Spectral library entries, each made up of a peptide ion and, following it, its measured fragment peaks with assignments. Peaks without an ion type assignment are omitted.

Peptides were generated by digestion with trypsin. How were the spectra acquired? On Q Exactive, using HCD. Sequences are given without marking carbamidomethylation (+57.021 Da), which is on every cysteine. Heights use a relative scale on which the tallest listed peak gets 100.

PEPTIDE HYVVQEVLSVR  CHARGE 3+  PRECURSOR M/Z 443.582
mz[756.37] = 23 "b6"
mz[739.35] = 5 "b6-17"
mz[702.42] = 19 "y6"
mz[684.41] = 4 "y6-18"
mz[627.32] = 13 "b5"
mz[573.37] = 21 "y5"
mz[499.27] = 31 "b4"
mz[474.30] = 70 "y4"
mz[471.27] = 4 "a4"
mz[457.28] = 4 "y4-17"
mz[400.20] = 28 "b3"
mz[382.19] = 15 "b3-18"
mz[361.22] = 33 "y3"
mz[344.19] = 4 "y3-17"
mz[305.16] = 6 "b5-18^2"
mz[301.13] = 25 "b2"
mz[274.19] = 5 "y2"
mz[273.13] = 9 "a2"
mz[257.16] = 4 "y2-17"
mz[201.12] = 9 "internal-LS"
mz[187.11] = 7 "internal-SV"
mz[183.11] = 3 "internal-LS-18"
mz[175.12] = 31 "y1"
mz[173.13] = 9 "internal-LS-28"
mz[159.11] = 5 "internal-SV-28"
mz[158.09] = 8 "y1-17"
mz[136.08] = 13 "Imm-Y"
mz[110.07] = 100 "Imm-H"
mz[102.06] = 15 "Imm-E"
mz[101.07] = 18 "Imm-Q"
Probability correct: 99%

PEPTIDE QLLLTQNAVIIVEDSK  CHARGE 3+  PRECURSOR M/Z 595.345
mz[902.52] = 41 "y8"
mz[882.51] = 17 "b8"
mz[865.48] = 27 "b8-17"
mz[864.48] = 15 "b8-18"
mz[811.46] = 14 "b7"
mz[803.45] = 100 "y7"
mz[697.42] = 16 "b6"
mz[690.37] = 67 "y6"
mz[679.41] = 16 "b6-18"
mz[577.28] = 65 "y5"
mz[478.22] = 32 "y4"
mz[355.24] = 14 "b3"
mz[349.17] = 25 "y3"
mz[242.15] = 15 "b2"
mz[234.15] = 34 "y2"
mz[147.11] = 22 "y1"
mz[130.09] = 19 "y1-17"
mz[129.10] = 23 "y1-18"
mz[102.06] = 16 "Imm-E"
mz[101.07] = 16 "a1"
Probability correct: 99%

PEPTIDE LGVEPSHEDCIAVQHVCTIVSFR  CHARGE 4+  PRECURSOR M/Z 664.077
mz[1246.63] = 16 "y10"
mz[1128.04] = 19 "y19^2"
mz[1118.58] = 28 "y9"
mz[1036.00] = 11 "y17^2"
mz[981.52] = 43 "y8"
mz[967.47] = 25 "y16^2"
mz[902.95] = 15 "y15^2"
mz[882.45] = 70 "y7"
mz[847.41] = 60 "y22^3"
mz[845.44] = 13 "y14^2"
mz[828.39] = 9 "y21^3"
mz[795.38] = 11 "y20^3"
mz[752.36] = 100 "y19^3"
mz[722.43] = 12 "y6"
mz[720.02] = 14 "y18^3"
mz[708.87] = 23 "y12^2"
mz[691.00] = 26 "y17^3"
mz[615.31] = 14 "y10-17^2"
mz[614.81] = 8 "y10-18^2"
mz[559.79] = 31 "y9^2"
mz[508.29] = 16 "y4"
mz[409.22] = 11 "y3"
mz[399.22] = 16 "b4"
mz[371.23] = 10 "a4"
mz[286.14] = 23 "internal-GVE"
mz[270.18] = 17 "b3"
mz[229.12] = 20 "internal-VE"
mz[225.10] = 9 "internal-SH"
mz[213.16] = 8 "internal-IV"
mz[201.12] = 25 "internal-VE-28"
mz[185.17] = 9 "internal-IV-28"
mz[175.12] = 20 "y1"
mz[171.11] = 41 "b2"
mz[157.10] = 21 "internal-GV"
mz[143.12] = 23 "a2"
mz[129.10] = 25 "internal-GV-28"
mz[120.08] = 19 "Imm-F"
mz[110.07] = 61 "Imm-H"
mz[102.06] = 9 "Imm-E"
mz[101.07] = 14 "Imm-Q"
Probability correct: 99%

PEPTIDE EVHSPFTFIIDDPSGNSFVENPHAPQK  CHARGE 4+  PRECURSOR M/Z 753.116
mz[1253.63] = 14 "y11"
mz[1166.59] = 13 "y10"
mz[1058.53] = 44 "b9"
mz[1040.52] = 10 "b9-18"
mz[1019.53] = 19 "y9"
mz[976.96] = 16 "y18^2+i"
mz[976.47] = 12 "y18^2"
mz[945.45] = 83 "b8"
mz[927.44] = 37 "b8-18"
mz[919.92] = 23 "y17^2"
mz[917.45] = 7 "a8"
mz[903.42] = 7 "y8-17"
mz[862.41] = 17 "y16^2"
mz[804.89] = 99 "y15^2"
mz[798.38] = 23 "b7"
mz[796.38] = 20 "y15-17^2"
mz[795.89] = 10 "y15-18^2"
mz[791.42] = 22 "y7"
mz[780.37] = 26 "b7-18"
mz[756.36] = 13 "y14^2"
mz[713.35] = 10 "y13^2+i"
mz[712.85] = 8 "y13^2"
mz[697.33] = 8 "b6"
mz[677.37] = 36 "y6"
mz[580.32] = 8 "y5"
mz[536.93] = 20 "y15^3"
mz[529.77] = 8 "b9^2"
mz[473.23] = 14 "b8^2"
mz[464.22] = 21 "b8-18^2"
mz[453.21] = 23 "b4"
mz[443.26] = 23 "y4"
mz[435.20] = 8 "b4-18"
mz[372.23] = 63 "y3"
mz[366.18] = 11 "b3"
mz[356.16] = 12 "internal-PSGN"
mz[344.14] = 15 "internal-IDD"
mz[261.16] = 13 "internal-FI"
mz[233.17] = 32 "internal-FI-28"
mz[229.12] = 7 "b2"
mz[226.12] = 11 "internal-PQ"
mz[185.09] = 10 "internal-SP"
mz[147.11] = 10 "y1"
mz[120.08] = 100 "Imm-F"
mz[110.07] = 8 "Imm-H"
Probability correct: 99%

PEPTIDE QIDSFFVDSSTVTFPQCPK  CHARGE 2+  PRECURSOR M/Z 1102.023
mz[1612.78] = 31 "y14"
mz[1465.71] = 30 "y13"
mz[1366.63] = 52 "y12"
mz[1251.60] = 26 "y11"
mz[1164.57] = 14 "y10"
mz[1093.02] = 14 "precursor-18^2"
mz[1077.53] = 12 "y9"
mz[976.49] = 13 "y8"
mz[877.43] = 34 "y7"
mz[819.40] = 5 "b7-18"
mz[776.38] = 22 "y6"
mz[738.35] = 5 "b6"
mz[721.32] = 13 "b6-17"
mz[720.33] = 4 "b6-18"
mz[629.31] = 100 "y5"
mz[591.28] = 4 "b5"
mz[574.26] = 15 "b5-17"
mz[573.27] = 5 "b5-18"
mz[497.20] = 5 "internal-DSFF"
mz[444.21] = 4 "b4"
mz[427.18] = 10 "b4-17"
mz[426.20] = 5 "b4-18"
mz[404.20] = 16 "y3"
mz[386.15] = 16 "internal-PQC"
mz[357.18] = 5 "b3"
mz[340.15] = 10 "b3-17"
mz[339.17] = 5 "b3-18"
mz[244.17] = 5 "y2"
mz[242.15] = 15 "b2"
mz[235.11] = 5 "internal-SF"
mz[226.12] = 5 "internal-PQ"
mz[225.12] = 12 "b2-17"
mz[214.15] = 24 "a2"
mz[207.11] = 8 "internal-SF-28"
mz[129.10] = 4 "y1-18"
mz[120.08] = 16 "Imm-F"
Probability correct: 99%

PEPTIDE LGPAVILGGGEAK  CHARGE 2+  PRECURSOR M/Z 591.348
mz[1068.60] = 16 "y12"
mz[914.54] = 25 "y10"
mz[843.50] = 53 "y9"
mz[744.43] = 100 "y8"
mz[631.34] = 72 "y7"
mz[551.36] = 11 "b6"
mz[518.26] = 66 "y6"
mz[506.30] = 26 "y11^2"
mz[461.24] = 16 "y5"
mz[438.27] = 24 "b5"
mz[410.28] = 24 "a5"
mz[381.25] = 12 "internal-PAVI"
mz[339.20] = 18 "b4"
mz[325.19] = 16 "internal-GPAV"
mz[311.21] = 14 "a4"
mz[268.17] = 45 "b3"
mz[226.12] = 20 "internal-GPA"
mz[218.15] = 15 "y2"
mz[201.12] = 16 "y2-17"
mz[171.11] = 10 "b2"
mz[147.11] = 27 "y1"
mz[143.12] = 10 "a2"
mz[130.09] = 16 "y1-17"
mz[129.10] = 28 "y1-18"
Probability correct: 99%